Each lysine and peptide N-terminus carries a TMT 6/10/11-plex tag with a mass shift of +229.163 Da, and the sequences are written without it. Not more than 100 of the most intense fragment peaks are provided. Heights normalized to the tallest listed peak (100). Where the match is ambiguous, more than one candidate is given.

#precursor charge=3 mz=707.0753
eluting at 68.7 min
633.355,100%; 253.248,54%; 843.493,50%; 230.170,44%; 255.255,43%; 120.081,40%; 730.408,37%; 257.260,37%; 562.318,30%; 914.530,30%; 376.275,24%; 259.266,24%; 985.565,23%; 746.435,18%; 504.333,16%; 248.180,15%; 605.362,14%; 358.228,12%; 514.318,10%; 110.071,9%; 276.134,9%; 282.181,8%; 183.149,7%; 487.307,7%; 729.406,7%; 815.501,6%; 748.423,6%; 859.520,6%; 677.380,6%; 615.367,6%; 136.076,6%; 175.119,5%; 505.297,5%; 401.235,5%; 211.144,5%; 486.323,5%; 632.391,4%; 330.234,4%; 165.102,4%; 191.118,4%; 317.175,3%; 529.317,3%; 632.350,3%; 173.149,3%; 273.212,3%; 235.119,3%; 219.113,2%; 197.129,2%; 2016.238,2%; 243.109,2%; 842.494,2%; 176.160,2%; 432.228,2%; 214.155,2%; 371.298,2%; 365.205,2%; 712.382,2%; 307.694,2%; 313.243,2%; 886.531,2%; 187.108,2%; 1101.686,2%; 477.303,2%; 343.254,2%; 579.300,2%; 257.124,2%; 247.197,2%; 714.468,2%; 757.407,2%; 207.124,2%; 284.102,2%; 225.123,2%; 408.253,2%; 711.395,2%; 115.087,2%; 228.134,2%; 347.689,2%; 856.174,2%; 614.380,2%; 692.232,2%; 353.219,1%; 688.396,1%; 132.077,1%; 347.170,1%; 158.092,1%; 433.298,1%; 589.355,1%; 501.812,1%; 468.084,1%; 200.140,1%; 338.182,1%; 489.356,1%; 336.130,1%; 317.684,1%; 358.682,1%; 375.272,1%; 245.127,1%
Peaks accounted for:
y1 +K: 376.275
y2 +Q: 504.333
y3 +Q: 632.391
y4 +N: 746.435
y5 +I: 859.520
b1 +Q: 358.228
b2 +F: 505.297
b3 +G: 562.318
b4 +A: 633.355
b5 +P: 730.408
b6 +L: 843.493
b7 +A: 914.530
b8 +A: 985.565
y2-H2O: 486.323
y2-NH3: 487.307
y3-H2O: 614.380
y3-NH3: 615.367
y4-NH3: 729.406
y4-NH3^2: 365.205
y5-NH3: 842.494
a1: 330.234
a2: 477.303
a4: 605.362
a6: 815.501
a7: 886.531
internal PL-CO: 183.149
internal AF-CO: 191.118
internal IN-CO: 200.140
internal PL: 211.144
internal AF: 219.113
internal IN: 228.134
internal NQ: 243.109
internal QQ: 257.124
internal FQ: 276.134
internal APL: 282.181
internal AFQ: 347.170
internal APLA: 353.219
immonium F: 120.081
tag ion: 230.170
Hits:
- QFGAPLAAFQINQQK	0.99
PTMs: only the fixed ones
Molecular formula: C92[13C]8H157N23[15N]2O25
Theoretical neutral mass: 2118.1992 Da
Cleavages seen: 13 of 14
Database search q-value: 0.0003
From protein: Acyl-coenzyme A oxidase 4 (KIW84_034160, A0A9D4Y398)
Position in protein: 311-325
Species: Pisum sativum
Measured neutral mass: 2118.204 Da

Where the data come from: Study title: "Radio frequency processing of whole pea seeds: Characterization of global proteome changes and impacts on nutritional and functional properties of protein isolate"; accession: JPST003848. Organism(s): Lathyrus oleraceus subsp. oleraceus. Protease: trypsin. For these measurements the instrument was Q Exactive.